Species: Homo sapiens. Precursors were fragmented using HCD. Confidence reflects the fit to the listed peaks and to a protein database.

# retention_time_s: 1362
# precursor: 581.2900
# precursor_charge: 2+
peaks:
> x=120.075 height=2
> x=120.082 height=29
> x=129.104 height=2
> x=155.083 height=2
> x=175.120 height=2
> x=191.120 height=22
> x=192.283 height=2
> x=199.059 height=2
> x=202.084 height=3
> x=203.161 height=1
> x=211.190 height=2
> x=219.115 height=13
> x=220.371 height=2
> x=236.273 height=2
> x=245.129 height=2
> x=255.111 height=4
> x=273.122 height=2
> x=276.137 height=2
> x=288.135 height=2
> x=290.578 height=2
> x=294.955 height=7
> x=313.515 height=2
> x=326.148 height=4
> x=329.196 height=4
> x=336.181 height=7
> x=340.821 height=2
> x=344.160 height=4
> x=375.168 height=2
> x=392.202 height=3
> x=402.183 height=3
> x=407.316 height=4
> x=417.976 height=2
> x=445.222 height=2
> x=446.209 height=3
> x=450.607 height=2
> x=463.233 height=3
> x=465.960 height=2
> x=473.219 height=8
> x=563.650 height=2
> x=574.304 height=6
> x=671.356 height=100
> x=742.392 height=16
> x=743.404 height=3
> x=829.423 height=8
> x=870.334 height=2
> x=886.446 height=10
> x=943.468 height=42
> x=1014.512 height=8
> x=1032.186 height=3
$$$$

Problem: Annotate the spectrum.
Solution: y1 +R at 175.120 | y3 +PG at 329.196 | y6 +GTS at 574.304 | y7 +P at 671.356 | y7²⁺ at 336.181 | y8 +A at 742.392 | y9 +S at 829.423 | y10 +G at 886.446 | y11 +G at 943.468 | y12 +A at 1014.512 | b2 +FA at 219.115 | b3 +G at 276.137 | y11-H2O²⁺ at 463.233 | b5-H2O at 402.183 | b6-H2O at 473.219 | a2 at 191.120 | internal PG at 155.083 | internal GGS at 202.084 | internal AGGS at 273.122 | Imm-F at 120.082

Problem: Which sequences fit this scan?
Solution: FAGGSAPGTSPGR
Assignment confidence: confident
Runners-up: -